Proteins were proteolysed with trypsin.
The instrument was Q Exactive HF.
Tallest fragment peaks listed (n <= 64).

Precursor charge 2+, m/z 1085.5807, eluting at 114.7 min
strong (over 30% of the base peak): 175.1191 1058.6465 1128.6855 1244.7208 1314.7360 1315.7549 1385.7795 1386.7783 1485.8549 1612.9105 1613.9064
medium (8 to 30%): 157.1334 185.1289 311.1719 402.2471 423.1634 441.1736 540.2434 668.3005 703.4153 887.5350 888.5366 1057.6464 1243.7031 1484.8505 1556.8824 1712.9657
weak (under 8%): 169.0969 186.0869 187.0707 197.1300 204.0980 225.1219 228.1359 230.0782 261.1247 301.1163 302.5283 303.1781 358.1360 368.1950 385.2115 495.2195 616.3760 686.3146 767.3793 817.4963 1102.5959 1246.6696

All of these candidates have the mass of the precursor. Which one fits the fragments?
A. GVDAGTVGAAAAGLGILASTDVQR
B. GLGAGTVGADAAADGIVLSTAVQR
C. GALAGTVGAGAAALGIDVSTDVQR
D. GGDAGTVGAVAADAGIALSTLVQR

Answer: D
b and y ion matches: 3 for A, 4 for B, 3 for C and 17 for D.

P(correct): 99%
Fragment assignments: 1386.7783: y14 M+1; 1385.7795: y14; 1314.7360: y13; 1128.6855: y11; 1612.9105: y17; 175.1191: y1; 1243.7031: y12; 540.2434: b7-H2O; 1484.8505: y15; 441.1736: b6-H2O; 888.5366: y8 M+1; 703.4153: y6; 668.3005: b9-H2O; 887.5350: y8; 1057.6464: y10; 157.1334: int(IA-CO); 402.2471: y3; 185.1289: int(IA); 230.0782: b3; 358.1360: b5; 686.3146: b9; 303.1781: y2; 228.1359: int(VQ); 301.1163: b4; 616.3760: y5; 767.3793: b10-H2O; 187.0707: int(DA)